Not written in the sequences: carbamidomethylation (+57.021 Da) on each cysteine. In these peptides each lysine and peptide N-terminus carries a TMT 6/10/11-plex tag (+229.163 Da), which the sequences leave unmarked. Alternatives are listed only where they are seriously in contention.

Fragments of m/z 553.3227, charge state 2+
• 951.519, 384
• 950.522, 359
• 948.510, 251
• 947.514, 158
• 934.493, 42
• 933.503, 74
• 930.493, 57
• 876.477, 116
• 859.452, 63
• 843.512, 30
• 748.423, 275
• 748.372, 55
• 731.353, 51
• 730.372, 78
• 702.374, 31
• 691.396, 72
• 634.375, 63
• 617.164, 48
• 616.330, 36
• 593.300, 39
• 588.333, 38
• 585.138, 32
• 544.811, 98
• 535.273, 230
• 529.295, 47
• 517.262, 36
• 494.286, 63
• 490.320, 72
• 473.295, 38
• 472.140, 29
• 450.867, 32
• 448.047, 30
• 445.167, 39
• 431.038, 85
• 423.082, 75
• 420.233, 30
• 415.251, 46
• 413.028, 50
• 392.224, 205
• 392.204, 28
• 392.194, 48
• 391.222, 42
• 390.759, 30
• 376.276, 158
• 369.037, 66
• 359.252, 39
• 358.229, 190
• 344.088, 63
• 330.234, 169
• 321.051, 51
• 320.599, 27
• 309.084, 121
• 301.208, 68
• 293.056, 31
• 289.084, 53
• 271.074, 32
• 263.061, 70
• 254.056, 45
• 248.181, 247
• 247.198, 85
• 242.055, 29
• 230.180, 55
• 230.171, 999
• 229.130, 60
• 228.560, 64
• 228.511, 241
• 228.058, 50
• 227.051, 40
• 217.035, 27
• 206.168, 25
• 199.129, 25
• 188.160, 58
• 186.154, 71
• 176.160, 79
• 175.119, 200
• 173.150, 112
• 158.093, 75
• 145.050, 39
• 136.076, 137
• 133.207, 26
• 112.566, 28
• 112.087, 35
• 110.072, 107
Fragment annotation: 230.171 (cleaved tag); 748.423 (y6); 358.229 (b1); 330.234 (a1); 376.276 (y1); 544.811 (precursor-NH3++); 730.372 (b6); 490.320 (y2); 691.396 (y5); 634.375 (y4); 529.295 (b4); 415.251 (b2); 359.252 (y1-NH3); 588.333 (a5); 473.295 (y2-NH3); 616.330 (b5); 702.374 (a6)
Call: QGGGSNK (almost certain, 99%)
PTMs: only the fixed ones
Chemical formula: C40[13C]8H82N12[15N]2O15
Calculated mass: 1104.6293 Da
Mass error: +1.4 ppm
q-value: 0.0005

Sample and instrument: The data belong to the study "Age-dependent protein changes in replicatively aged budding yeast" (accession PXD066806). The sample analysed here came from Saccharomyces cerevisiae. Cleavage enzyme: trypsin. Note that the instrument was Q Exactive.